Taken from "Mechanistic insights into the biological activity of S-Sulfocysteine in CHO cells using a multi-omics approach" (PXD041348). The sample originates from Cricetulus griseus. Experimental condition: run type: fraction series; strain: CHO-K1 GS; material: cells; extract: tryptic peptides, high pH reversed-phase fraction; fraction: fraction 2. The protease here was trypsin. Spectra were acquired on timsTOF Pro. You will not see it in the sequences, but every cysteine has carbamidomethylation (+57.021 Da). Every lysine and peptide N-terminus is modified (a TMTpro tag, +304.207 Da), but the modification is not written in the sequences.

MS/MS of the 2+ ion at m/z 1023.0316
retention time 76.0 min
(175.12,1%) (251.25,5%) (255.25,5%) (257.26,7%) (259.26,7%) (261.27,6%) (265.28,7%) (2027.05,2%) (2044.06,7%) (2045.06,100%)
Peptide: IGQASPDGASAPSGEQLR
P(correct): 60%
Other contenders: something unlisted (prob. 40%)
Measured neutral mass: 2044.049 Da
Labelled peaks: y1 at 175.12; prec at 2045.06